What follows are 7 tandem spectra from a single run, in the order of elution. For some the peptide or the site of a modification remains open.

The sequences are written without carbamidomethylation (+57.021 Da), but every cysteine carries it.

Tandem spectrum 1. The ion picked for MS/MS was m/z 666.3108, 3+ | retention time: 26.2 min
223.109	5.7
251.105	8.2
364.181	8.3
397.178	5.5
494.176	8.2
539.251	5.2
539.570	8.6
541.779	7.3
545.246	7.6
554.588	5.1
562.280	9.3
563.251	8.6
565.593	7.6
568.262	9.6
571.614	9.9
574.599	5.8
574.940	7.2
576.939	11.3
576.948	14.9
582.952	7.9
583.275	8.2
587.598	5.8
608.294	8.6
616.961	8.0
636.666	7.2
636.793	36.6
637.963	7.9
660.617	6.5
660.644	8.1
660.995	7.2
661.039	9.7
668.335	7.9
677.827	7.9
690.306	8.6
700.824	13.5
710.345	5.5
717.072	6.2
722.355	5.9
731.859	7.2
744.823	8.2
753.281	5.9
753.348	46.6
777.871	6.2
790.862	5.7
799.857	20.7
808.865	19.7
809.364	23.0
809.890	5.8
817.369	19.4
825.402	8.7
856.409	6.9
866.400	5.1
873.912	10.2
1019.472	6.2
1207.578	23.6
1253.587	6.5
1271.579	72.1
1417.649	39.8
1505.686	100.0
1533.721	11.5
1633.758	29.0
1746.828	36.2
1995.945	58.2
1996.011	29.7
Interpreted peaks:
223.11  a2
251.11  b2
364.18  b3
660.64  p-17^3
700.82  y13-18^2
744.82  y14-17^2
753.35  y14^2
808.87  y15-17^2
809.36  y15-17^2+i
817.37  y15^2
873.91  y16^2
1207.58  y12-64
1253.59  y12-18
1271.58  y12
1505.69  y14
1633.76  y15
1746.83  y16
Leading candidate: SYIQSFPNQGHTM[Oxidation]NASAK (low, 60%)

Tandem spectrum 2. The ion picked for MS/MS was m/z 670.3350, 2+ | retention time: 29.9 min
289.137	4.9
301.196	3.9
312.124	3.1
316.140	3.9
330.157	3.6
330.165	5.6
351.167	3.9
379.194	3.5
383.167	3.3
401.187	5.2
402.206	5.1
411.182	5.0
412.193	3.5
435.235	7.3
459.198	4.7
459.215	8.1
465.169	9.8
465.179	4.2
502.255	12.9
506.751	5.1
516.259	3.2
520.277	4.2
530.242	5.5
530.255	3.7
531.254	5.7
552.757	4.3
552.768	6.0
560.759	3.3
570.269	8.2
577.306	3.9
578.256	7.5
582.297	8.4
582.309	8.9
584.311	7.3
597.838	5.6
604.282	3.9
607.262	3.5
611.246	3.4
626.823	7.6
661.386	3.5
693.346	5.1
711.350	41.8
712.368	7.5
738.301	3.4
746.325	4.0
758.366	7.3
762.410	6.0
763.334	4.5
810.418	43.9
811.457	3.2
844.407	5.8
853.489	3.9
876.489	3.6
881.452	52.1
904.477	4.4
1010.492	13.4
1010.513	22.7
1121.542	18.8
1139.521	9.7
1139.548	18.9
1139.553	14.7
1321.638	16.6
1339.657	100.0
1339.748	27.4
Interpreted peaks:
330.17  b3
435.24  y3
459.22  b4
530.24  b5
570.27  y9^2
582.31  y4
626.82  y10^2
693.35  y5-18
711.35  y5
758.37  b7
810.42  y6
881.45  y7
1010.49  y8
1121.54  y9-18
1139.55  y9
1339.66  p
Leading candidate: SLEEAVEFCKK (high, 99%)

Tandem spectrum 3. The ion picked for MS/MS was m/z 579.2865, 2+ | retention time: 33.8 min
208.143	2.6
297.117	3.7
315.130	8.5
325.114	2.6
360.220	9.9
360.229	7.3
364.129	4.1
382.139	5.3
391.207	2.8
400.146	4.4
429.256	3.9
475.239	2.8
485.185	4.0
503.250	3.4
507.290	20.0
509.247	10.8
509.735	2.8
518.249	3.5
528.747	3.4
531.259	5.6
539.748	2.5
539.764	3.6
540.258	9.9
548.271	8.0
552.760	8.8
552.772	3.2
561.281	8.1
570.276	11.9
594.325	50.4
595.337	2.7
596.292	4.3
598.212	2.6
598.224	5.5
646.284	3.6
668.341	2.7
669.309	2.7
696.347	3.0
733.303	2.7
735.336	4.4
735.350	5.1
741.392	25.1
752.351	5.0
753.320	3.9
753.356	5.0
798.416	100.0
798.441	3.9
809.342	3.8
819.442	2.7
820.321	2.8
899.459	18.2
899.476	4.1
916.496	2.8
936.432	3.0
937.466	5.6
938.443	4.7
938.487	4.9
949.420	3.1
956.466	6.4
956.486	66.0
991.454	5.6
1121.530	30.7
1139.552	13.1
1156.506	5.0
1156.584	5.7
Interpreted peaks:
360.22  y4
400.15  b5-17
507.29  y5
570.28  p-18^2
594.33  y6
741.39  y7
798.42  y8
899.46  y9
936.43  b10-18
938.49  y10-18
956.49  y10
Leading candidate: SNGTGFSFGVGK (high, 99%)

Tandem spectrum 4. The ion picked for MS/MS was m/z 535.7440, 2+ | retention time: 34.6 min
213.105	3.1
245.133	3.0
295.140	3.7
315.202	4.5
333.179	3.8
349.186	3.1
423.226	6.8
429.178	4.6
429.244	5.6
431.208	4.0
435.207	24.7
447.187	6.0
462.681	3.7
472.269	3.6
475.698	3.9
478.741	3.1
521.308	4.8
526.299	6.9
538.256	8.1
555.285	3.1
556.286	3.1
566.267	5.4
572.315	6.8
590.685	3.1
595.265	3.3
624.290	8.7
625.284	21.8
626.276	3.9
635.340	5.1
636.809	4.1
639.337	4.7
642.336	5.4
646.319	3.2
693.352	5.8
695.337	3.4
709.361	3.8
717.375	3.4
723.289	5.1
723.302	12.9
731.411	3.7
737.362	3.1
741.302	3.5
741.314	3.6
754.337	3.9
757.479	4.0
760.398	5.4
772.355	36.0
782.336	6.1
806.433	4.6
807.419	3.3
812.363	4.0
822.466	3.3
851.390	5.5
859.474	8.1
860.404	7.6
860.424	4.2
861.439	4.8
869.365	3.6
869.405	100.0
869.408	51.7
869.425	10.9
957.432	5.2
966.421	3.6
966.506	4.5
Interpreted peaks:
423.23  y3
429.18  b4-17
435.21  y7^2
447.19  internal PFSD
538.26  y4
625.28  y5
723.30  internal PFSDFE
754.34  y6-18
772.36  y6
851.39  y7-18
869.41  y7
966.42  y8-17
Leading candidate: SNPFSDFEK (high, 99%)

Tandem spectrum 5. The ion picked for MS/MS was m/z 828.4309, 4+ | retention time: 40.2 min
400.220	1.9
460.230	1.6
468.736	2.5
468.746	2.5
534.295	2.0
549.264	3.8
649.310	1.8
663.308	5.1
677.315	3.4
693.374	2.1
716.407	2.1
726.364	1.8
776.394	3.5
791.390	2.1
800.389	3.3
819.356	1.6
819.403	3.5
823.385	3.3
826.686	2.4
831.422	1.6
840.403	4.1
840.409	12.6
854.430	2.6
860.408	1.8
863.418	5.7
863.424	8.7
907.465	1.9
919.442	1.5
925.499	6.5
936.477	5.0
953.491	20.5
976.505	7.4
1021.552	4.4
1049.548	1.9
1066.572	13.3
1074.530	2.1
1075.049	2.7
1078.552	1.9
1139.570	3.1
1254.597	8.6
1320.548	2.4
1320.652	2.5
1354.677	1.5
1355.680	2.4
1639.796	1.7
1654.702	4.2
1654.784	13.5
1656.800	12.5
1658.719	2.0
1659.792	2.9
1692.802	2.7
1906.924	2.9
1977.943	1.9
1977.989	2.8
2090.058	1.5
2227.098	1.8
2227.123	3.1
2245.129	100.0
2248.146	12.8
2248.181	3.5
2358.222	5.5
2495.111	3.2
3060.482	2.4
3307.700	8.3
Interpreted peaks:
468.74  b8-17^2
726.36  b6
823.39  b7-17
840.41  b7
925.50  a8
936.48  b8-17
953.49  b8
1049.55  b9-17
1066.57  b9
1074.53  y19^2
1692.80  y14
1906.92  y16
1977.99  y17
2227.12  y20-18
2245.13  y20
2358.22  y21
3060.48  b27-17
Leading candidate: VNRQNNNLIPGIATLYPHKYDIDANNQSK (fairly high, 90%)
Apparently also in the isolation window: SNVVDYISLNGTSER (2+, m/z 827.41): b4 400.22, y5 549.26, y6 663.31, y7 776.39, b7 791.39, y8 863.42, y9 976.51, y10 1139.57, y11 1254.60

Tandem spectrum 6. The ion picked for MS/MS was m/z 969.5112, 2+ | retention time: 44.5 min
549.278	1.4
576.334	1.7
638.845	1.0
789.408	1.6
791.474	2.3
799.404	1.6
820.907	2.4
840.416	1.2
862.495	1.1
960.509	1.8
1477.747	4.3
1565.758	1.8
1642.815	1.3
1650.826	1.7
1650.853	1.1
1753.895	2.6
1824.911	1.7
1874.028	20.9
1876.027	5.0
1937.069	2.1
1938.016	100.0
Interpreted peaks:
638.85  y12^2
791.47  y7
799.40  b8
820.91  y16^2
862.50  y8
960.51  p-18^2
1477.75  y15
1565.76  b16
1753.90  y17
1824.91  y18
1938.02  p
Leading candidate: IAIYGGSHGGYATLM[Oxidation]GLIK (fairly high, 90%)

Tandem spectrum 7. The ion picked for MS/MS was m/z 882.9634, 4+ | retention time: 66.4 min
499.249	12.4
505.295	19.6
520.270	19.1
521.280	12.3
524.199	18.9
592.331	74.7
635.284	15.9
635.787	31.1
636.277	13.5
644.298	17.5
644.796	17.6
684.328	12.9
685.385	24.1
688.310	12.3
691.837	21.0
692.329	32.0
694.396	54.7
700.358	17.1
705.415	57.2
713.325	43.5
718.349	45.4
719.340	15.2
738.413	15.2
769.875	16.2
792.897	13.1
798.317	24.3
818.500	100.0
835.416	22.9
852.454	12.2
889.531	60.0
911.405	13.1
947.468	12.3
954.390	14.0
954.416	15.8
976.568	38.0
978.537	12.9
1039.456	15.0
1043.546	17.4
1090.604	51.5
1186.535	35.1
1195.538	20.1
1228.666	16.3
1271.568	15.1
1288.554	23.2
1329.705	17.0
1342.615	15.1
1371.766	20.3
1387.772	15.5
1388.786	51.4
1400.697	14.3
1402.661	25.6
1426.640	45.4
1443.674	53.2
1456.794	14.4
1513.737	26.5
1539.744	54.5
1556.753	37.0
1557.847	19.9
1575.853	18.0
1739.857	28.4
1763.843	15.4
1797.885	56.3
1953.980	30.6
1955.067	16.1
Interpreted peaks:
499.25  internal PTVNS
505.30  y5
592.33  y6
685.39  y14-18^2
694.40  y14^2
705.42  y7
818.50  y8
889.53  y9
954.42  b9
976.57  y10
978.54  y20-17^2
1090.60  y11
1195.54  b11
1342.62  b12
1387.77  y14
1426.64  b13-17
1443.67  b13
1456.79  y15-18
1539.74  b14-17
1556.75  b14
1557.85  y16-18
1575.85  y16
1953.98  b18
1955.07  y20-18
Leading candidate: GVPPCNNSQLQFTLLANVTSPTVNSAILSATSVK (fairly high, 90%)

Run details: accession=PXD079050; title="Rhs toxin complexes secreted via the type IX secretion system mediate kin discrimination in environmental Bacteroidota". In terms of species, the sample is from Chryseobacterium nematophagum. Sample conditions: material: culture supernatant (secreted proteins); genotype: wild type; time: overnight culture; extract: TCA precipitation. Peptides were generated by digestion with trypsin. The experiment used timsTOF HT as its mass spectrometer.